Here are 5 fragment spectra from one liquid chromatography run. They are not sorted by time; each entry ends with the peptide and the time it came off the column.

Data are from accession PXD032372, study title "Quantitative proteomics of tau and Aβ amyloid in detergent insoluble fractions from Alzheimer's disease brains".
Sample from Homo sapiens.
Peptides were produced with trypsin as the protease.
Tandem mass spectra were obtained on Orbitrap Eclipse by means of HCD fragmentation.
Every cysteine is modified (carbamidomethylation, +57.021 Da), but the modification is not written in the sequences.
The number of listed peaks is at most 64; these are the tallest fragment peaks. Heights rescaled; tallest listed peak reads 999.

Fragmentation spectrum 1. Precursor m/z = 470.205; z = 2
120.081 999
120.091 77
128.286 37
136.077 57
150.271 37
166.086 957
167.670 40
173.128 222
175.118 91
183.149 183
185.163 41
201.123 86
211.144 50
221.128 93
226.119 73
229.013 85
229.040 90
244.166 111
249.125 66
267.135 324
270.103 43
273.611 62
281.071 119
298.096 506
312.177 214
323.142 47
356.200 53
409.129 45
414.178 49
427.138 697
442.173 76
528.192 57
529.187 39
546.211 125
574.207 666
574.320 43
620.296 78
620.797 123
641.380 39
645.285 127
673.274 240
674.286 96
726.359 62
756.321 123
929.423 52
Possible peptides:
1) CHEFVTF (confidence 0.98)
Peaks accounted for: imm(F) (120.081), y1 (166.086), b3 (427.138), b4 (574.207), b2 (298.096), y2 (267.135), b5 (673.274), VT-CO internal (173.128), a5 (645.285), a4 (546.211), VT internal (201.123), y2-H2O (249.125), HEF internal (414.178), b3-H2O (409.129), a2 (270.103)
Elution time: 61.6 minutes

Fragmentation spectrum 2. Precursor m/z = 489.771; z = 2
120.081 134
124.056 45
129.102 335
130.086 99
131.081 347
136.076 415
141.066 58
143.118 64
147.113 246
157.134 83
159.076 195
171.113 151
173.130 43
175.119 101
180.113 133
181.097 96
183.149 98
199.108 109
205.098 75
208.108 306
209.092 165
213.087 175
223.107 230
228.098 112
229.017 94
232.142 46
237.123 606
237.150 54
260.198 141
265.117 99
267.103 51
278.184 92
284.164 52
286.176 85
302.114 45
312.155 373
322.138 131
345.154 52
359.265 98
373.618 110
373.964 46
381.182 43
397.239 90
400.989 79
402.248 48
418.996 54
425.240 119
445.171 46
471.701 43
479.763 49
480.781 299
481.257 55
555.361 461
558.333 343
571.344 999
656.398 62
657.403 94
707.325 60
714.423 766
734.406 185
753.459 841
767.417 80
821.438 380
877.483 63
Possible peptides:
1) TYGVGVLNR (confidence 0.99)
Peaks accounted for: y7 (714.423), a2 (237.123), imm(Y) (136.076), y5 (558.333), b3 (322.138), y1 (175.119), b2 (265.117), y6 (657.403), y8 (877.483), precursor-NH3++ (481.257), y3 (402.248)
Elution time: 48.9 minutes

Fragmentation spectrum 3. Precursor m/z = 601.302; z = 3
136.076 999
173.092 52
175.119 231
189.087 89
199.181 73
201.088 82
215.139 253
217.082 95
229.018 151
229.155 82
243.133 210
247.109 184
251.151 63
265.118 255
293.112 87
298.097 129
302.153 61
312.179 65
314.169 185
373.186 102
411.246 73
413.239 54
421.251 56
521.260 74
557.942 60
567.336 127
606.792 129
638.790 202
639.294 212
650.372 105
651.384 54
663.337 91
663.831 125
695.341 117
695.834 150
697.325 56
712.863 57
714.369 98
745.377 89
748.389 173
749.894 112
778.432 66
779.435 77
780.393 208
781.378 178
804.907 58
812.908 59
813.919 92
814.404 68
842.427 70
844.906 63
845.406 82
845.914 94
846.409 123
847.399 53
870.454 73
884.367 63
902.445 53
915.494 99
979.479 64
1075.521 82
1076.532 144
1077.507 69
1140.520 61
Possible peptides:
1) LEAVLHCHQM[+15.9949]GVVHR (confidence 0.99)
Peaks accounted for: a2 (215.139), y1 (175.119), y10++ isotope (639.294), b2 (243.133), y13++ (780.393), y10++ (638.790), b3 (314.169), y13-CH4SO++ (748.389), y10-CH4SO++ (606.792), y5 (567.336), y14++ 3rd isotope (846.409), y11++ (695.341), y6-CH4SO (650.372), y8-CH4SO (915.494), y6 (714.369), y14++ 2nd isotope (845.914), y11-CH4SO++ (663.337), y14++ isotope (845.406), y9-CH4SO (1075.521), y3 (411.246), y7 (842.427), b14++ (814.404), y7-CH4SO (778.432), y2 (312.179), y8 (979.479), y14++ (844.906), y14-CH4SO++ (812.908), b4 (413.239)
Elution time: 101.9 minutes

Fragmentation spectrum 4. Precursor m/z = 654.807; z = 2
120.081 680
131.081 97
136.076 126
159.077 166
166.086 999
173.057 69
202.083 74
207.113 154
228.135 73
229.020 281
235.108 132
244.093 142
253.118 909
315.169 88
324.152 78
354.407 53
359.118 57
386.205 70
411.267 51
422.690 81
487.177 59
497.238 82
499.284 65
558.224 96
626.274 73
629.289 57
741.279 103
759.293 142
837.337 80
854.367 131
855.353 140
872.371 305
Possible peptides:
1) GDADQASNILASF (confidence 0.99)
Peaks accounted for: y1 (166.086), y2 (253.118), imm(F) (120.081), b9 (872.371), AS internal (159.077), b3 (244.093), b8 (759.293), b9-NH3 (855.353), y2-H2O (235.108), b9-H2O (854.367), b8-H2O (741.279), AS-CO internal (131.081), b6 (558.224), SNI internal (315.169), y3 (324.152), SN internal (202.083), NI internal (228.135), ASNI internal (386.205), b2 (173.057), b5 (487.177), b4 (359.118)
Elution time: 101.8 minutes

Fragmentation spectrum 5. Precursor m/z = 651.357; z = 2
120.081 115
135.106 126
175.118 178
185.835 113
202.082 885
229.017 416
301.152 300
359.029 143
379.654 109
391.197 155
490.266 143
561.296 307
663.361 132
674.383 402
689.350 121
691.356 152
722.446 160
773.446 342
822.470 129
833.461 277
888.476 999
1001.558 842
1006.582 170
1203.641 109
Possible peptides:
1) SNVLDVLAVSER (confidence 0.99)
Peaks accounted for: y8 (888.476), b2 (202.082), y9 (1001.558), y6 (674.383), y7 (773.446), y5 (561.296), b3 (301.152), y1 (175.118), y3 (391.197), y4 (490.266)
Elution time: 83.9 minutes